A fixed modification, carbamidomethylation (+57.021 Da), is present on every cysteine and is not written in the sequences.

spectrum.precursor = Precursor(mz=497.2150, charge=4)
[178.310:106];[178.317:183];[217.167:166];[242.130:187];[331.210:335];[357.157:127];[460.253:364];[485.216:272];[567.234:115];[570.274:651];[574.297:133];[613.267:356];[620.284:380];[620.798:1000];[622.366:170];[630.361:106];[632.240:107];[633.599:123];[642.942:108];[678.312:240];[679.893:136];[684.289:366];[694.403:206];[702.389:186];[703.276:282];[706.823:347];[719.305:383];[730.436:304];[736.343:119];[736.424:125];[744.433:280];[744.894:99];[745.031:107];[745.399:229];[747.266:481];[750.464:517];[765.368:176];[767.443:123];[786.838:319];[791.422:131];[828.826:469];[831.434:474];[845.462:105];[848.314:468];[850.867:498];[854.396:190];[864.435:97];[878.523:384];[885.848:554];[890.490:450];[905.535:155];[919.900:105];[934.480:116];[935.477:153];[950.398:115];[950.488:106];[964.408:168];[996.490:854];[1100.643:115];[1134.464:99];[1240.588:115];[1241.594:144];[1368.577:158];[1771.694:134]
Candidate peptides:
1) AKNECHPERTDGCQHF [almost certain]
Formula: C80H120N28O28S2; Theoretical neutral mass: 1984.8268 Da; Precursor mass error: +2.0 ppm; From protein: Vitamin K-dependent protein Z (PROZ, P22891); Species: Homo sapiens; Neutral mass: 1984.831 Da
Ion assignments: 217.167 (c(2)) | 331.210 (c(3)) | 460.253 (c(4)) | 567.234 (z(9)^2) | 570.274 (c(9)^2) | 613.267 (c(15)^3) | 620.284 (c(5)) | 620.798 (c(10)^2) | 632.240 (z(5)) | 633.599 (z(15)^3) | 678.312 (c(11)^2) | 684.289 (z(11)^2) | 706.823 (c(12)^2) | 747.266 (z(6)) | 786.838 (c(13)^2) | 828.826 (z(13)^2) | 848.314 (z(7)) | 850.867 (c(14)^2) | 854.396 (c(7)) | 885.848 (z(14)^2) | 1134.464 (z(9)+H) | 1240.588 (c(10)) | 1241.594 (c(10) isotope) | 1368.577 (z(11)+H) | 1771.694 (z(14)+H)

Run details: Sample: Homo sapiens. The protease used was chymotrypsin. Fragmentation method: EThcD.